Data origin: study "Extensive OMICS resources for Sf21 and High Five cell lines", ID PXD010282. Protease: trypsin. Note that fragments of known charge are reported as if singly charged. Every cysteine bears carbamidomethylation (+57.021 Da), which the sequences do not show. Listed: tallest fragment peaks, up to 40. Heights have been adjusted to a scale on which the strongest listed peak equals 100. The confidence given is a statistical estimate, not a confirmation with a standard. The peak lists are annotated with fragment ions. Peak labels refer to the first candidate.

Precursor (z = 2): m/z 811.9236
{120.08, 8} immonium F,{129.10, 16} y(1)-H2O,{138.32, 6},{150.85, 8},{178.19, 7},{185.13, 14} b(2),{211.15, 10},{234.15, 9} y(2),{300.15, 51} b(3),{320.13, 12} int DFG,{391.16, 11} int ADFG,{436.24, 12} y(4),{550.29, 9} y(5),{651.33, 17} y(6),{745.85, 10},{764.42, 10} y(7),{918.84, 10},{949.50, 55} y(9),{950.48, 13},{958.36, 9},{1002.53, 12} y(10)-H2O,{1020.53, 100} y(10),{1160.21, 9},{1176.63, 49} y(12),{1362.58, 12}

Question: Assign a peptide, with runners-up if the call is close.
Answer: {"LADFGVAGQLTNTTSK": "secure"}